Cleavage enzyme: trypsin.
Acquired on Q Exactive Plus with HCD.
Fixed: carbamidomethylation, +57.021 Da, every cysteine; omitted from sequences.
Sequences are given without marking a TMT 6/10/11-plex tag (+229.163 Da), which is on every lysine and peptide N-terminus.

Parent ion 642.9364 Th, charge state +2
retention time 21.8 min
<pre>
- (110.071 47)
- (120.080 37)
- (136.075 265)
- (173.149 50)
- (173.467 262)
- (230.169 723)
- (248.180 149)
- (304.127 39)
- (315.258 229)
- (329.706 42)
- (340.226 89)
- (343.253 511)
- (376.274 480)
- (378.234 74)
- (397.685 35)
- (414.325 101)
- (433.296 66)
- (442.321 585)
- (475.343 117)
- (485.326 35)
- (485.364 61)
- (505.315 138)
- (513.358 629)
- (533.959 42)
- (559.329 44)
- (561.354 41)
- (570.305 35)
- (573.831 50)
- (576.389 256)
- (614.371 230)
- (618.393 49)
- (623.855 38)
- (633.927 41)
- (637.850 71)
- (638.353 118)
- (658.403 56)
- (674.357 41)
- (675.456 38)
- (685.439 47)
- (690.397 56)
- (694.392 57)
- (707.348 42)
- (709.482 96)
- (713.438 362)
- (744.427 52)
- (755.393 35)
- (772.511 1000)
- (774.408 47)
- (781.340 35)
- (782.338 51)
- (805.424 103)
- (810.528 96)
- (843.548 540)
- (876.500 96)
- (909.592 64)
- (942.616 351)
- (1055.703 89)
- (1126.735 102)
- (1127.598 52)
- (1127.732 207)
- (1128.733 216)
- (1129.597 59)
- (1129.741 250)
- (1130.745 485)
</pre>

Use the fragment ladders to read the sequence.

Precursor record: m/z 642.9364 | charge 2+ | neutral mass 1283.858 Da.

Starting from water plus a proton (19.018), the y series reads from the C-terminus:
y1 376.274: +357.256 = K(+229.16)
y2 475.343: +99.069 = V
y3 576.389: +101.046 = T
y4 675.456: +99.067 = V
y5 772.511: +97.055 = P
y6 843.548: +71.037 = A
y7 942.616: +99.068 = V
Last y ion to whole peptide (MH+): 342.25 = L/I with the terminal +229.16

b-ion ladder, read starting at the N-terminus, from a single proton (1.007):
b1 343.253: +342.246 = L/I with the terminal +229.16
b2 442.321: +99.068 = V
b3 513.358: +71.037 = A
b5 709.482: +196.124 = maybe P + V; order not shown
b6 810.528: +101.046 = T
b7 909.592: +99.064 = V
Step from the last b ion to MH+ less water: 357.26 = K(+229.16)

The spectrum is assigned to LVAPVTVK, calculated mass 1283.858 Da. The masses do not tell L from I, so that choice is not read from the ladders.

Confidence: confident
Assignments: tag ion at 230.169, a1 at 315.258, b1 at 343.253, y1 at 376.274, a2 at 414.325, b2 at 442.321, y2 at 475.343, a3 at 485.364, b3 at 513.358, y3 at 576.389, precursor-H2O++ at 633.927, y4 at 675.456, b5 at 709.482, y5 at 772.511, b6 at 810.528, y6 at 843.548, b7 at 909.592, y7 at 942.616